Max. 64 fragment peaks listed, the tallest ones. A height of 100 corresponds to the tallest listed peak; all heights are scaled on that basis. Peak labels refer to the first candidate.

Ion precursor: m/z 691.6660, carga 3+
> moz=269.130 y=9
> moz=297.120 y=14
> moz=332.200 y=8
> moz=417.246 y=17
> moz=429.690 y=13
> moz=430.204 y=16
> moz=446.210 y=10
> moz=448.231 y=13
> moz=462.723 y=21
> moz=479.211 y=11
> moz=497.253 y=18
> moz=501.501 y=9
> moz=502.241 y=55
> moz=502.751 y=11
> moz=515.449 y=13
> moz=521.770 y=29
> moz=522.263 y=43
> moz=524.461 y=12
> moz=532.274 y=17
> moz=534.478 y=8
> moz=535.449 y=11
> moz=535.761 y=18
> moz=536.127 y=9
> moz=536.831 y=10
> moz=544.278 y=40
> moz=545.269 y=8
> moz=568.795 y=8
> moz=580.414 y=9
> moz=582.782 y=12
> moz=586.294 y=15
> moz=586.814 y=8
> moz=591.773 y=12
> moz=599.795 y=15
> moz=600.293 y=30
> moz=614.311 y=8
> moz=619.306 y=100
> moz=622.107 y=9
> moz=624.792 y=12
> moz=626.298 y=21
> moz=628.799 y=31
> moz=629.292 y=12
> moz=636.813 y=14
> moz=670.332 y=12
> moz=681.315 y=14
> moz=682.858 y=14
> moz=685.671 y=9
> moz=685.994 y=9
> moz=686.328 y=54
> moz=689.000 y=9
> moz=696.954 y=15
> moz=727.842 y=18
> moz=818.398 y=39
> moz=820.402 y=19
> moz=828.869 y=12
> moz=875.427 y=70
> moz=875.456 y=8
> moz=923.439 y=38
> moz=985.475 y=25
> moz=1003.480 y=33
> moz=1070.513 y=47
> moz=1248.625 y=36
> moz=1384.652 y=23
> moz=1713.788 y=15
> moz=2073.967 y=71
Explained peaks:
417.25: y3
532.27: y4
619.31: y5
818.40: y7
875.43: y8
1003.48: y9
502.24: y9++
1713.79: y16
497.25: b4
923.44: b9
1070.51: b10
535.76: b10++
599.80: b11++
727.84: b14++
828.87: b16++
985.48: y9-H2O
332.20: a3
670.33: prec-CH4SO+++
685.67: prec-H2O+++
685.99: prec-NH3+++
Putative IDs:
* IM(+15.99)VHQPSGGFQGQASDIER, 0.99
Formula: C87H137N27O30S
Calculated mass: 2071.9745 Da
Precursor error: +0.8 ppm
Explained intensity: 43%
Backbone bonds with an ion: 9 of 18
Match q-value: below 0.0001
Species: Brucella abortus

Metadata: The sample is from Brucella abortus. The study characterises Mpc, a lipid transport complex with homology to the Mla and Pqi systems, in Brucella abortus, looking at its roles in envelope stress tolerance, macrophage survival and outer membrane vesicle lipid composition. This proteomics dataset is a Strep-tag pull-down of MpcA from a strain carrying chromosomal MpcA-StrepTag, used to identify its interaction partners. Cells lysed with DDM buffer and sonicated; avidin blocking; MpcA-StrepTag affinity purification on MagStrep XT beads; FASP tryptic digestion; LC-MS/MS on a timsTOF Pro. Sample conditions: material: cell lysate; extract: Strep-tag affinity pull-down of MpcA (MagStrep XT beads). Proteins were digested with trypsin. The peptides were measured on timsTOF Pro.